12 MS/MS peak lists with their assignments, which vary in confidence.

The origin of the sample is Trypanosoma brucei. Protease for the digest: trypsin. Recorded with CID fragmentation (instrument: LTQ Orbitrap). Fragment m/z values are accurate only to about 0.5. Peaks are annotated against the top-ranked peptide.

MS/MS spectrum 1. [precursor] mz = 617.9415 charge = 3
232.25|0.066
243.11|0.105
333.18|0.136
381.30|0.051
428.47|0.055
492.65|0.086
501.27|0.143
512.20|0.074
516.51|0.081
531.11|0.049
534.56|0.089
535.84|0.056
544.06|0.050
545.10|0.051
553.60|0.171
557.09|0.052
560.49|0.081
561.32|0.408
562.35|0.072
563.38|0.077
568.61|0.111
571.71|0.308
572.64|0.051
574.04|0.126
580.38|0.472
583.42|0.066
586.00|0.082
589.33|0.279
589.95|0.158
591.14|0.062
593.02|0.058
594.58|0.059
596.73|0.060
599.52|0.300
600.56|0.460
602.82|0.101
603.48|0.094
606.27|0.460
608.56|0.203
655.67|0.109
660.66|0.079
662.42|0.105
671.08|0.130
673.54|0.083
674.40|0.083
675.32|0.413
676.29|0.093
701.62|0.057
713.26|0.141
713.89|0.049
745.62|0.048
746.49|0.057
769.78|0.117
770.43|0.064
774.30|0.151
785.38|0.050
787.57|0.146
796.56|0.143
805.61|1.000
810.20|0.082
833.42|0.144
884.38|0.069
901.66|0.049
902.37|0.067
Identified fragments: y14 2+ 805.61; b11-H2O 2+ or y15 3+ 580.38; y5 675.32; b11 2+ 589.33; y7 833.42; b9-H2O 2+ 501.27; y12 2+ 713.26; b12 2+ 671.08; y13 2+ 769.78; b2 243.11; y5 13C 676.29; y9 2+ 534.56; b14 2+ 810.20; y4 512.20; b5 583.42; y6 746.49; y3 381.30; b7 785.38
Match: NQALRDSSM(+15.99)SAYMM(+15.99)SK (prob. 0.75); alternatively NQALRDSSM(+15.99)SAYM(+15.99)MSK (prob. 0.20)
Localization is not certain.

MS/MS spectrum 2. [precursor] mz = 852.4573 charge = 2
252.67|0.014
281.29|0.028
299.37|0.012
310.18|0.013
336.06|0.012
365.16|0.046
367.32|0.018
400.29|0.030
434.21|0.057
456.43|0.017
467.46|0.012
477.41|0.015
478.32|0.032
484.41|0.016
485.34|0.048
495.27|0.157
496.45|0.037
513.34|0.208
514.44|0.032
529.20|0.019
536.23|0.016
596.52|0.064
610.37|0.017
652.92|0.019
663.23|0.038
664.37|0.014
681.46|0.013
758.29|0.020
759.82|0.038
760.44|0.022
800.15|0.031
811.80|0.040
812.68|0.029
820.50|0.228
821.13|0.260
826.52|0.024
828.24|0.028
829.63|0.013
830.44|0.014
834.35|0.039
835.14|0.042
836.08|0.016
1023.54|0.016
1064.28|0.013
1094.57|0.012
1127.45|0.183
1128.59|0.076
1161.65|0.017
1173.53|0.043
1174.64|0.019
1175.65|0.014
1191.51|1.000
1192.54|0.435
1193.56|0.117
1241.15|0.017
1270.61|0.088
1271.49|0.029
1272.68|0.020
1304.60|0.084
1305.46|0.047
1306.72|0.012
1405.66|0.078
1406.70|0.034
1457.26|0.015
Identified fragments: y11 1191.51; y11 13C 1192.54; b5 513.34; b5-H2O 495.27; b12 1270.61; y12 1304.60; y13 1405.66; y11 2+ 596.52; y4 434.21; a5 485.34; y12 13C 1305.46; y11-H2O 1173.53; y14 2+ 759.82; y6 663.23; b5-H2O 13C 496.45; y13 13C 1406.70; b5 13C 514.44; b4 400.29; b12 13C 1271.49; b3-H2O 281.29; y11-H2O 13C 1174.64
Match: GKLTIPAM(+15.99)NVNDSVTK (prob. 0.99)
PTMs: oxidation on M8
Mass error: +4.5 ppm
Bonds covered: 6 of 15
Order not shown by the fragments: G1-K2, P6-V10, N11-D12, S13-K16

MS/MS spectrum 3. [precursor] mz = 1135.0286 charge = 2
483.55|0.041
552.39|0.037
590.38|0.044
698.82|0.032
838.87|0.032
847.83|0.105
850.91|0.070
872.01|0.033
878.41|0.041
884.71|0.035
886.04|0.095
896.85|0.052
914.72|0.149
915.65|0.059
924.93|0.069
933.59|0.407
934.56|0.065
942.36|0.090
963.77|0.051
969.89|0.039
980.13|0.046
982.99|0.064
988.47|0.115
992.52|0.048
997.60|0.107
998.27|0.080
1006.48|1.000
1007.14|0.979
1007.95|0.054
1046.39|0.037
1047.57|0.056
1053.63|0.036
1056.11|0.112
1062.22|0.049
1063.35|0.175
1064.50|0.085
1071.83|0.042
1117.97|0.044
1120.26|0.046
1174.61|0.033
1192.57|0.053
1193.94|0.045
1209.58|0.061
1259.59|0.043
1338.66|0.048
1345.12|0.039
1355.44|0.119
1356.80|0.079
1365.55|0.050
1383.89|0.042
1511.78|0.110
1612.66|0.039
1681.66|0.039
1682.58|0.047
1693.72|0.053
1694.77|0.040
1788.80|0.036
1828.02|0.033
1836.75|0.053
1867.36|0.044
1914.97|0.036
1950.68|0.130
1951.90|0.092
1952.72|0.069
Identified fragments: y19 2+ 1006.48; y9 1063.35; y17 2+ 914.72; b19 1950.68; y11 1355.44; y20 2+ 1056.11; y13 1511.78; y19-H2O 2+ 997.60; y16 2+ 886.04; y9 13C 1064.50; y10 1192.57; y8 992.52; y15-NH3 1682.58; y5 590.38; b14-H2O 1259.59; y14 1612.66; y15-H2O 1681.66; y9-NH3 1046.39
Match: SAVPSGASTGVYEAC(+57.02)ELRDGDK (prob. 0.99)
PTMs: carbamidomethylation on C15
Mass error: +4.3 ppm
Bonds covered: 12 of 21
Order not shown by the fragments: S1-A2, P4-S5, A7-S8, G10-V11, C15-L17, R18-D19, G20-K22

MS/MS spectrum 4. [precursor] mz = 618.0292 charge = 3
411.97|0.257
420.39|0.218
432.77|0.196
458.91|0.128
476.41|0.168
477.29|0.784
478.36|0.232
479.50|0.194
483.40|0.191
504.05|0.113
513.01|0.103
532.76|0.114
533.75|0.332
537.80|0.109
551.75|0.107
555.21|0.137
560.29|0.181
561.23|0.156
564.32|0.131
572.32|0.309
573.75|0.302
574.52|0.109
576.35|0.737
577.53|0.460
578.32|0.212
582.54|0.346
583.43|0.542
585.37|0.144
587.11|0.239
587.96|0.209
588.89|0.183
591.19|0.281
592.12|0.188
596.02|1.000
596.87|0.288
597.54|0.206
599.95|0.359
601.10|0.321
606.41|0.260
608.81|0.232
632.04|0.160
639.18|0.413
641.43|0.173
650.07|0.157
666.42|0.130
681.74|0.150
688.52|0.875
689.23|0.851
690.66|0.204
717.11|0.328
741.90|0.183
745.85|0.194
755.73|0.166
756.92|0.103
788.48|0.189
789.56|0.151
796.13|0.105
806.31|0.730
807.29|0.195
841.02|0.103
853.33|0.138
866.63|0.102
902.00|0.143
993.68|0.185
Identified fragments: b12 2+ 688.52; y7 689.23; y5 477.29; y6 576.35; y15 2+ 806.31; b11 2+ 639.18; b10 2+ 582.54; b13 2+ 717.11; b5 572.32; b7 2+ 411.97; y5 13C 478.36; y4 420.39; y8 788.48; y14 2+ 741.90; b8 2+ 476.41; b9 2+ 532.76
Match: LKKSDIHEIVLVGGSTR (prob. 0.99)
PTMs: none
Mass error: +4.3 ppm
Bonds covered: 10 of 16
Order not shown by the fragments: L1-K2, S4-D5, I6-H7, G14-R17

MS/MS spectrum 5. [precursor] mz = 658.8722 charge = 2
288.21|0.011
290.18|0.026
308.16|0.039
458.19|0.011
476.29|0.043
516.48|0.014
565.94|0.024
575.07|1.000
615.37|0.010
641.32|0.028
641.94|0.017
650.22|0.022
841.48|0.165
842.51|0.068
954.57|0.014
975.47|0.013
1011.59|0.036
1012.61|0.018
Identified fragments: y10 2+ 575.07; y7 841.48; y7 13C 842.51; b5 476.29; y9 1011.59; y2 290.18; y10-H2O 2+ 565.94; y9 13C 1012.61; b3-H2O 288.21
Match: APHGIPIDLLDR (prob. 0.99)
PTMs: none
Mass error: +3.8 ppm
Bonds covered: 4 of 11
Order not shown by the fragments: A1-P2, G4-I5, P6-L10, D11-R12

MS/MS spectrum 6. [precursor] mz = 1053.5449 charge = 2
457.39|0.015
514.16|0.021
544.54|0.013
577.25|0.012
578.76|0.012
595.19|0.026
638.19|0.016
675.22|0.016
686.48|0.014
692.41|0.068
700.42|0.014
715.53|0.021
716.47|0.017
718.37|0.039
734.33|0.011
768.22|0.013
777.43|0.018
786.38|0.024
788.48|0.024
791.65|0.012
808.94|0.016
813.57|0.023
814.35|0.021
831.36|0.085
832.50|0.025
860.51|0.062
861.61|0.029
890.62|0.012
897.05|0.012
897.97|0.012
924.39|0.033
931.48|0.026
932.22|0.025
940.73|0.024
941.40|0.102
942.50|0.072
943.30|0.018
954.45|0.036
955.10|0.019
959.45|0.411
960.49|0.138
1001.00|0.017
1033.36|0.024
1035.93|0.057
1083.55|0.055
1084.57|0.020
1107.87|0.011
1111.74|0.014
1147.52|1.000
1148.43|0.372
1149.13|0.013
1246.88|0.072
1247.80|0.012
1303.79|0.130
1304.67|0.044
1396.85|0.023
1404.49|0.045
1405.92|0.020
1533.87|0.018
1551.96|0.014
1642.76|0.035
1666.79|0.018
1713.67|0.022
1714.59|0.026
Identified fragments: y10 1147.52; b9 959.45; y10 13C 1148.43; b9 13C 960.49; y12 1303.79; b9-H2O 941.40; y6 692.41; b8 860.51; y12 13C 1304.67; y17 2+ 954.45; b15 1642.76; b8 13C 861.61; a9 931.48; b7-NH3 786.38; y9-NH3 1033.36; b13-H2O 1396.85
Match: VVLQDFTGVPC(+57.02)VVDLAAM(+15.99)R (prob. 0.99)
PTMs: carbamidomethylation on C11 and oxidation on M18
Mass error: +4.9 ppm
Bonds covered: 6 of 18
Order not shown by the fragments: L3-T7, P10-V13, D14-L15, A16-R19

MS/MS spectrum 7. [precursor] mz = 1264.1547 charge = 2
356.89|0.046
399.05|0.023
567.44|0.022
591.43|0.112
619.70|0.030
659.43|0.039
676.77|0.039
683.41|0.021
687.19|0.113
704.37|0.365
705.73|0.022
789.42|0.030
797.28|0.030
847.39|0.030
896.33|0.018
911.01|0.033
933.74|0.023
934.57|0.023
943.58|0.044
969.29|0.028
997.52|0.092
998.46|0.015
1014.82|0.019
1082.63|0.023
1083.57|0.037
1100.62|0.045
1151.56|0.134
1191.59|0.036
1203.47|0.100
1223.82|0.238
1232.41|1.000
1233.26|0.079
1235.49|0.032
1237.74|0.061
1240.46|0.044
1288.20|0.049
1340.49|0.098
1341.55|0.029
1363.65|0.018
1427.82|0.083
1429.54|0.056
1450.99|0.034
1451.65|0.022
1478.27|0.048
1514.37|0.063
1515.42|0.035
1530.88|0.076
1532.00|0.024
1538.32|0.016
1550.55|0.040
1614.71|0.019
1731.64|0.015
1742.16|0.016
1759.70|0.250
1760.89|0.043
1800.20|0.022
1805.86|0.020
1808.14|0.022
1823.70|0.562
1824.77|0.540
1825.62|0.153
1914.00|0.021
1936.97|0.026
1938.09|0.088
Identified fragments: y17 1823.70; y17 13C 1824.77; b6 704.37; b6-NH3 687.19; b5 591.43; y12 1340.49; y9 997.52; y13 1427.82; b14 1530.88; b10 1100.62; b10-NH3 1083.57; y7 797.28; y12 13C 1341.55; y18 1936.97; b14 13C 1532.00; b10-H2O 1082.63; y5 567.44; y17-H2O 1805.86; b15-NH3 1614.71; y8 896.33; y9 13C 998.46
Match: NILLHLPLVSSPMDTVTESSM(+15.99)AR (prob. 0.90)
PTMs: oxidation on M21
Mass error: +5.0 ppm
Bonds covered: 8 of 22
Order not shown by the fragments: N1-H5, P7-S10, P12-D14, T17-E18, S19-R23

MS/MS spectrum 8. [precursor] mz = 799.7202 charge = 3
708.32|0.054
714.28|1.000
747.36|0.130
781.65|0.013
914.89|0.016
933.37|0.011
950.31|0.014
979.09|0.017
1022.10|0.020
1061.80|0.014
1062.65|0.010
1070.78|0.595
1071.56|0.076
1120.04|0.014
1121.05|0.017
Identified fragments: y20 3+ 714.28; y20 2+ 1070.78; y21 3+ 747.36; y19 2+ 1022.10
Match: SAVPSGASTGVYEAC(+57.02)ELRDGDKK (prob. 0.90)
PTMs: carbamidomethylation on C15
Mass error: +4.6 ppm
Bonds covered: 3 of 22
Order not shown by the fragments: S1-A2, S5-K23

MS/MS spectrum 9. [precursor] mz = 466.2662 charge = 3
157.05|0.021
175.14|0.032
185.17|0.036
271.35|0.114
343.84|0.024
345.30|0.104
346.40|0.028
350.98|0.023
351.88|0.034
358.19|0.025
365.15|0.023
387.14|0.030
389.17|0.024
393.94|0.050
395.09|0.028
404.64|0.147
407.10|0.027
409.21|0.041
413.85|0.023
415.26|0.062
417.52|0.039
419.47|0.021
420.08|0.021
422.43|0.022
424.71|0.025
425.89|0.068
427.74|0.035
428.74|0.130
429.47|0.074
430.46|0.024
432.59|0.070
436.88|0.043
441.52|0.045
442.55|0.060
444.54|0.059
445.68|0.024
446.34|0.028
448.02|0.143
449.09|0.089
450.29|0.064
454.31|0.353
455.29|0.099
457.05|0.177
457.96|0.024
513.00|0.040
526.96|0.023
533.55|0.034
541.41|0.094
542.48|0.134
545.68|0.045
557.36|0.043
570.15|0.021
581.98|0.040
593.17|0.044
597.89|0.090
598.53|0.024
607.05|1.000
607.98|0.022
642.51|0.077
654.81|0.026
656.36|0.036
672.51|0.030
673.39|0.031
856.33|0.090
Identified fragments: y11 2+ 607.05; y10 2+ 542.48; b8 2+ or y12 3+ 428.74; y5 2+ 271.35; y3 345.30; y5 541.41; b8 856.33; y11-H2O 2+ 597.89; y12 2+ 642.51; b2 185.17; y6 656.36; y1 175.14
Match: LAEEGKLDPVIGR (prob. 0.99)
PTMs: none
Mass error: +3.3 ppm
Bonds covered: 7 of 12
Order not shown by the fragments: E4-L7, P9-V10, I11-G12

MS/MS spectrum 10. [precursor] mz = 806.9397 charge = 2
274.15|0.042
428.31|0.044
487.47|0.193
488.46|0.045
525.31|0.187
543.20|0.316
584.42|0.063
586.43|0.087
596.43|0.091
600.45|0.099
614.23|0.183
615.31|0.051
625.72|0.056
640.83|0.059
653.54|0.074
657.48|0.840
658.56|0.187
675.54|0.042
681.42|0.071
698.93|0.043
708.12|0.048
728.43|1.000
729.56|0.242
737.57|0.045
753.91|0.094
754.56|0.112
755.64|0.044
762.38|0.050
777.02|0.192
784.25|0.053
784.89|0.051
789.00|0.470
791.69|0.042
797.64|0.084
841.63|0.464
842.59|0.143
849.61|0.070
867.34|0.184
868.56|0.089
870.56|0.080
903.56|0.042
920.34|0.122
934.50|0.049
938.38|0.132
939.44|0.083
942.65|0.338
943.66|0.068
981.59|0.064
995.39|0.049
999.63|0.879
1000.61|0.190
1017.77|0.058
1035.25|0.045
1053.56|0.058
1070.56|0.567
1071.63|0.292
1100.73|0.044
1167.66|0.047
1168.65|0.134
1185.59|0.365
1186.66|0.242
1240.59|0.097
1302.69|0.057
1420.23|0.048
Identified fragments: y7 728.43; y10 999.63; y6 657.48; y11 1070.56; y8 841.63; y12 1185.59; y9 942.65; b5 543.20; y11 13C 1071.63; y12 13C 1186.66; y7 13C 729.56; y4 487.47; y10 13C 1000.61; b5-H2O 525.31; y6 13C 658.56; b9-H2O 867.34; b6 614.23; y8 13C 842.59; y12-NH3 1168.65; b10-H2O 938.38; b8-H2O 754.56; y5 600.45; b13 1240.59; b6-H2O 596.43; a6 586.43; y9 13C 943.66; y10-H2O 981.59; y11-NH3 1053.56; b6 13C 615.31; b11-H2O 995.39; y14 2+ 708.12; y12-H2O 1167.66; y4 13C 488.46; b8-H2O 13C 755.64; b4 428.31; y2 274.15
Match: (-17.03)-QSTKDAGTIAGLNVVR (prob. 0.99)
PTMs: cyclisation to pyroglutamate on the N-terminus
Mass error: +4.2 ppm
Bonds covered: 12 of 15
Order not shown by the fragments: Q1-S2, T3-K4, V15-R16

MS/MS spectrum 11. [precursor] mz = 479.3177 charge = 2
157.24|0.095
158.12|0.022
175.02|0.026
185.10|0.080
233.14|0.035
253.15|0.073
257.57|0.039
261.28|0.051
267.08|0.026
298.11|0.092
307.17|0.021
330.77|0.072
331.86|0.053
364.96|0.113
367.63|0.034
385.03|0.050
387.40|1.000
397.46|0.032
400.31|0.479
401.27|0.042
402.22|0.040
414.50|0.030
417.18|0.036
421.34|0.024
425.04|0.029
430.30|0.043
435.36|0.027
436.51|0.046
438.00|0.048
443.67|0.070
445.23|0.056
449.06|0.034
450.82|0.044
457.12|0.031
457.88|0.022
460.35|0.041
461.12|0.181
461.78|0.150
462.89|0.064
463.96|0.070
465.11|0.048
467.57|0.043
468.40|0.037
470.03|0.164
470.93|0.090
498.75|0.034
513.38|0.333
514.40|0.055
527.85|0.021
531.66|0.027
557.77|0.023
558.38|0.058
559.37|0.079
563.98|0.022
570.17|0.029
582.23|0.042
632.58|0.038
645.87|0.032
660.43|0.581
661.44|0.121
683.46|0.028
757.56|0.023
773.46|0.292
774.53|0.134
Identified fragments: y6 2+ 387.40; y5 660.43; y3 400.31; y4 513.38; y6 773.46; y6 13C 774.53; y5 13C 661.44; a2 or y1-H2O 157.24; b3 298.11; b2 185.10; b5 558.38; b4 445.23; y4 13C 514.40; y3 13C 401.27; y1 175.02
Match: AILFLPKR (prob. 0.99)
PTMs: none
Mass error: +3.9 ppm
Bonds covered: 5 of 7
Order not shown by the fragments: A1-I2, P6-K7

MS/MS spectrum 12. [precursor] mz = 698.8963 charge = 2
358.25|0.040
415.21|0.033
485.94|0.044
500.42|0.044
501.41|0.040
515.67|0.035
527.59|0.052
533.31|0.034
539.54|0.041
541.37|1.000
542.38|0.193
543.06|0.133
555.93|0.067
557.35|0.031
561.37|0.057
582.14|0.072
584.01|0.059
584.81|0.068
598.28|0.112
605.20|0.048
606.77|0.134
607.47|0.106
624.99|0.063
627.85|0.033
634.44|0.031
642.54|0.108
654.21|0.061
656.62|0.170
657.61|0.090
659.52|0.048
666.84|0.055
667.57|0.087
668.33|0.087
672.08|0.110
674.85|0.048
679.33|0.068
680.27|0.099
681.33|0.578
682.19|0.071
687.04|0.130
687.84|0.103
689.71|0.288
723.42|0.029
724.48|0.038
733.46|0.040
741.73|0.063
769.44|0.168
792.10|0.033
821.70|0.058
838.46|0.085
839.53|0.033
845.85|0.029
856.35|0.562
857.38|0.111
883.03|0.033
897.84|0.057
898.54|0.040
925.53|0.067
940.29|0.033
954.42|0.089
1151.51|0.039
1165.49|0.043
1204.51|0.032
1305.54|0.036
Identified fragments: y5 541.37; b8 856.35; precursor-H2O 2+ 689.71; y5 13C 542.38; y6 656.62; y7 769.44; y11 2+ 606.77; b8 13C 857.38; y12 2+ 642.54; y6 13C 657.61; y9 954.42; b8-H2O 838.46; a9 925.53; b5 500.42; b11 1165.49; b7-NH3 724.48; a4 415.21; b12-H2O 1204.51; b7-H2O 723.42
Match: LAEEGKLDPVIGR (prob. 0.99)
PTMs: none
Mass error: +4.2 ppm
Bonds covered: 8 of 12
Order not shown by the fragments: P9-I11, G12-R13